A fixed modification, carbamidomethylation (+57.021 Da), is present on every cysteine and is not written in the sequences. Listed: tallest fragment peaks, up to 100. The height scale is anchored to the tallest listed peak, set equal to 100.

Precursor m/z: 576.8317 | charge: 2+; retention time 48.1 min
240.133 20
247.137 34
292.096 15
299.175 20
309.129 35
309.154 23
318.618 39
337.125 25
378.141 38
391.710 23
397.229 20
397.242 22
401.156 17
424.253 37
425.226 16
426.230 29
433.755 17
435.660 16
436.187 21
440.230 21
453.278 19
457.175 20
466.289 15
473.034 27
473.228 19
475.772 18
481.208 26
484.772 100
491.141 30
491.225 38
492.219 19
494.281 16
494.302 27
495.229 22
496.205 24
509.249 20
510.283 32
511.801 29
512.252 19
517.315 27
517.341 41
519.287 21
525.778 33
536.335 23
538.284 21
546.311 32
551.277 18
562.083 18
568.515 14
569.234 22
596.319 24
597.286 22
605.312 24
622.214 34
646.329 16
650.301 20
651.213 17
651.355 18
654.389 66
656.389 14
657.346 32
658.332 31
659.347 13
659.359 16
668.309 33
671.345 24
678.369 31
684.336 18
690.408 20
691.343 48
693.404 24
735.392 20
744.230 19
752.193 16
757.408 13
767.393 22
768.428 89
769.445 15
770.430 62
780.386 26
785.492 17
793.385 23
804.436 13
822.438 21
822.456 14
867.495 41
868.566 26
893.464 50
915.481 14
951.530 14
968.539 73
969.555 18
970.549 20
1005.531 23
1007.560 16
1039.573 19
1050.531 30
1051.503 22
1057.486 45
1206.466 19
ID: LATVNHGSIIK
Certainty: secure, 99%
Mods: none
Cleavages seen: 8 of 10
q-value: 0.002
Precursor neutral mass: 1151.649 Da
Peak assignments: 517.341 = y5, 654.389 = y6, 768.428 = y7, 867.495 = y8, 968.539 = y9, 484.772 = y9^2, 1039.573 = y10, 780.386 = b8, 893.464 = b9, 951.530 = y9-17, 475.772 = y9-18^2

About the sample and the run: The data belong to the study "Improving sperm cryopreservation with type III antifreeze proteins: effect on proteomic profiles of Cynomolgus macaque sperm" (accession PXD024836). Sample details: organism: Macaca fascicularis; material: sperm. The protease used was trypsin. Spectra were acquired on timsTOF Pro.